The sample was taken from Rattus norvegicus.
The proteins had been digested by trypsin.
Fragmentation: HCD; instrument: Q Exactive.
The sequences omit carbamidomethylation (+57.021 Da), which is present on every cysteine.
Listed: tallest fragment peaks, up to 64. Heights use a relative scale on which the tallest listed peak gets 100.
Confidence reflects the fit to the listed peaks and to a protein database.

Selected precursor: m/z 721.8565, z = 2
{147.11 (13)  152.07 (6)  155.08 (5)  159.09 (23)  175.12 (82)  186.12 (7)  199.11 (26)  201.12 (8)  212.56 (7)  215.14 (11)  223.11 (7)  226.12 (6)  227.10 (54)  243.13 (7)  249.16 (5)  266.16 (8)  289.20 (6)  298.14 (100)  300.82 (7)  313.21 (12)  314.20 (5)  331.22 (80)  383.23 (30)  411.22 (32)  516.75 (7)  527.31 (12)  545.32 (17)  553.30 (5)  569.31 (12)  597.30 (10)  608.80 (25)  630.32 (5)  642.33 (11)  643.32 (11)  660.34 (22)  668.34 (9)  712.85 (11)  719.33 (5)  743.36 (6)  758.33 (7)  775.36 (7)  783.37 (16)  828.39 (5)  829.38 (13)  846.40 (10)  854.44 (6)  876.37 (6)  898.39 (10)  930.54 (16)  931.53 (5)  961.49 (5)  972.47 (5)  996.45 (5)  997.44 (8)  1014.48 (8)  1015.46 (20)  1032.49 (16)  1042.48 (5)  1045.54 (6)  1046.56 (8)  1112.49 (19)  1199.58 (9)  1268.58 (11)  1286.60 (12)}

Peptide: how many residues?
The peptide has 12 residues.

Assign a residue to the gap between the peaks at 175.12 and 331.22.
A gap of 156.10 fits arginine (R), residue mass 156.10.

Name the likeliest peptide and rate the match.
PEAIWADDVDRR
Est. probability: 99%

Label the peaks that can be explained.
175.12,y1
331.22,y2
545.32,y4
660.34,y5
775.36,y6
846.40,y7
1032.49,y8
516.75,y8(2+)
608.80,y10(2+)
227.10,b2
298.14,b3
411.22,b4
597.30,b5
668.34,b6
783.37,b7
898.39,b8
1112.49,b10
1268.58,b11
313.21,y2-18
314.20,y2-17
527.31,y4-18
642.33,y5-18
643.32,y5-17
758.33,y6-17
828.39,y7-18
829.38,y7-17
1014.48,y8-18
1015.46,y8-17
1199.58,y10-17
199.11,a2
383.23,a4
569.31,a5
712.85,precursor-18(2+)
159.09,imm(W)

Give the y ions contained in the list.
y1, y2, y4, y5, y6, y7, y8 and y10.